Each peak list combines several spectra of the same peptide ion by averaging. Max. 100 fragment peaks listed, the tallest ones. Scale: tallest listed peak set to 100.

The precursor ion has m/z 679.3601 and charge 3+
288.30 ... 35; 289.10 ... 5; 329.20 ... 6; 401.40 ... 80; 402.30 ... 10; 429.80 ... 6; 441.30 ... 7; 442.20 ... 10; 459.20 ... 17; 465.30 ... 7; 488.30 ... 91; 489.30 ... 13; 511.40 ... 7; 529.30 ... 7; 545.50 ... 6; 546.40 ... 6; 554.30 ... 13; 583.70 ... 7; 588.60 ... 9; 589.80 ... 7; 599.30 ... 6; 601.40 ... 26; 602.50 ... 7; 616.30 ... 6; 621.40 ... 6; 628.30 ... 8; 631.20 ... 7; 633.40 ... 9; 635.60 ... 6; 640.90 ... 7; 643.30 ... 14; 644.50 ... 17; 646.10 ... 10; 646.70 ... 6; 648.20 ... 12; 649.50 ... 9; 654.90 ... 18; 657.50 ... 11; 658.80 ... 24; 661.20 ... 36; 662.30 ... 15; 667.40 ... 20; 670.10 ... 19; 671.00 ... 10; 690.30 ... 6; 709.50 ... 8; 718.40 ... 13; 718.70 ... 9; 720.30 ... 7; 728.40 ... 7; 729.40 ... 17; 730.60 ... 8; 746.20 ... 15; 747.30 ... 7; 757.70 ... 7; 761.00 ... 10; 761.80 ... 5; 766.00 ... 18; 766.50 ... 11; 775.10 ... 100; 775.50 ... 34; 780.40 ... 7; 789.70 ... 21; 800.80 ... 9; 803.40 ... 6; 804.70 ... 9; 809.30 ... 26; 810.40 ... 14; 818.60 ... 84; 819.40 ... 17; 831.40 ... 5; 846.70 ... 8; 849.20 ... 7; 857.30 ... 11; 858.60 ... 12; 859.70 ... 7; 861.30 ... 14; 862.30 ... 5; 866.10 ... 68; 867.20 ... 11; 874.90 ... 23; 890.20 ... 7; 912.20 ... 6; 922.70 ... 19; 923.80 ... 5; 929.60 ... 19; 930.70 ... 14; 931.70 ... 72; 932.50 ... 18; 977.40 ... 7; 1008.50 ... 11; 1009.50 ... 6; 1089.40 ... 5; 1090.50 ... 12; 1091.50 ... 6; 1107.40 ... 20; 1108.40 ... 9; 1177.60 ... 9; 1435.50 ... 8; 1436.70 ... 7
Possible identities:
  SSNGISSLDFVAEQISLLR (99%)
Modified residues: none
Monoisotopic mass: 2035.0586 Da
Backbone bonds with an ion: 12 of 18
Source protein: Pentafunctional AROM polypeptide (aro1, Q9P7R0)
Species: Schizosaccharomyces pombe
Order taken from the database: S1-I5, L18-R19
Interpreted peaks: 288.30 y2, 329.20 b4-NH3, 401.40 y3, 402.30 y3 iso1, 429.80 y7^2, 441.30 b5-H2O, 442.20 b5-NH3, 459.20 b5, 465.30 y8^2, 488.30 y4, 489.30 y4 iso1, 529.30 b6-NH3, 554.30 b11^2, 588.60 y10^2, 601.40 y5, 602.50 y5 iso1, 616.30 b7-NH3, 633.40 b7, 646.10 y11^2, 718.70 b14^2, 728.40 b8-H2O, 729.40 y6, 730.60 y6 iso1, 746.20 y13^2 or b8, 766.00 b15-H2O^2, 775.10 b15^2, 789.70 y14^2, 818.60 b16^2, 858.60 y7, 859.70 y7 iso1, 861.30 b9, 862.30 b9 iso1, 866.10 b17-H2O^2, 874.90 b17^2 or y16^2, 922.70 b18-H2O^2 or y17-H2O^2, 929.60 y8, 930.70 y8 iso1, 931.70 y17^2 or b18^2, 1008.50 b10, 1009.50 b10 iso1, 1107.40 b11, 1108.40 b11 iso1, 1435.50 b14, 1436.70 b14 iso1

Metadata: The material is from Schizosaccharomyces pombe. Which fragmentation method? CID. Fragment masses are of low resolution, good to about 0.5 m/z.